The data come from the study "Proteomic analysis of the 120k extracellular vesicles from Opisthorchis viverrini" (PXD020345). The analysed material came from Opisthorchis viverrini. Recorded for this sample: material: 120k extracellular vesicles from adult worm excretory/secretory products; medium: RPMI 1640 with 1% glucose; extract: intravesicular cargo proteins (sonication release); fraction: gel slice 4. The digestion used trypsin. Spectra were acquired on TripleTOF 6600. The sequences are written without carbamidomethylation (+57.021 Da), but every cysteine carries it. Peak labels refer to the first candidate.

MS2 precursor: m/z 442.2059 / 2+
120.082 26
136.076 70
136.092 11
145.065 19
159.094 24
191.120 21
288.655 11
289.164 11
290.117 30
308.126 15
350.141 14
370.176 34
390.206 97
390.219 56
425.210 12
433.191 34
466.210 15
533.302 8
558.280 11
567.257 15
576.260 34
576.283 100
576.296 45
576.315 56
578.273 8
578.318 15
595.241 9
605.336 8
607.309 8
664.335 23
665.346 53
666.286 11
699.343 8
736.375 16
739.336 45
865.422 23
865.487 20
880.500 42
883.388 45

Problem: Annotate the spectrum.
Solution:
- y3+ +GGR, 289.16
- y4+ +T, 390.21
- y5+ +W, 576.28
- y5++, 288.66
- y6+ +Y, 739.34
- y6++, 370.18
- b2+ +GS, 145.07
- b3+ +Y, 308.13
- b5+ +WT, 595.24
- y5-H2O+, 558.28
- b3-H2O+, 290.12
- a5+, 567.26
- precursor-H2O++, 433.19
- precursor+, 883.39
- int. YW, 350.14
- imm. Y, 136.08
- imm. W, 159.09

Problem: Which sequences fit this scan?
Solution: GSYWTGGR - almost certain, 99%

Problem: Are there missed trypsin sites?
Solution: Missed cleavages: none.

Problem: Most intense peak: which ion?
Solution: Assignment for m/z 576.283: y5+, i.e. the last 5 residues (WTGGR), charge 1+.

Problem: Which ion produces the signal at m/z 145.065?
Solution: The annotation at m/z 145.065 is b2+, which stands for the first 2 residues (GS), charge 1+.